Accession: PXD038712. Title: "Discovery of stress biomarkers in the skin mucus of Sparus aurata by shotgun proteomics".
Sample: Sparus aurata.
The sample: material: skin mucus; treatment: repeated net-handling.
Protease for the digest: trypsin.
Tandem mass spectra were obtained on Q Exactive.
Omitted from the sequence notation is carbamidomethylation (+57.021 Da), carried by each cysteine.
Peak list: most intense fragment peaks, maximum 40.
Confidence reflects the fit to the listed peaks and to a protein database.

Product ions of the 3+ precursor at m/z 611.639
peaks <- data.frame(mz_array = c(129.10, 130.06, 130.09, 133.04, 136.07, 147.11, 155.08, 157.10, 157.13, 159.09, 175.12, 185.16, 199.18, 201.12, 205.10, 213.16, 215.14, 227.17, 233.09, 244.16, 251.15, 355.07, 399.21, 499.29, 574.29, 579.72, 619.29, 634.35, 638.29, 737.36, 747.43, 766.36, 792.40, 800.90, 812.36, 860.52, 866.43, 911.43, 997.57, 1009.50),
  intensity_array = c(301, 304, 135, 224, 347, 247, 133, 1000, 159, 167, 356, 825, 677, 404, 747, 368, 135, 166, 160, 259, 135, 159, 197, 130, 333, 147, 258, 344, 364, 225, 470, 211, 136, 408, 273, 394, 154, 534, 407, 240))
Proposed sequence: TMCDNTLHLLTTTVGR 0.90
Modified residues: only the fixed ones
Chemical formula: C75H129N23O26S2
Explained intensity: 31%
Backbone bonds with an ion: 7 of 15
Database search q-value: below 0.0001
Protein match: Maestro heat-like repeat family member 1 (mroh1, A0A671WT89)
Protein's organism: Sparus aurata
Neutral mass: 1831.895 Da
Order not fixed by the main ion series: C3-L7, T11-G15
What each peak is:
133.04 → imm(C(cam))
175.12 → y1
205.10 → a2
233.09 → b2
499.29 → y9(2+)
634.35 → y6
747.43 → y7
792.40 → y14-NH3(2+)
800.90 → y14(2+)
860.52 → y8
866.43 → y15(2+)
997.57 → y9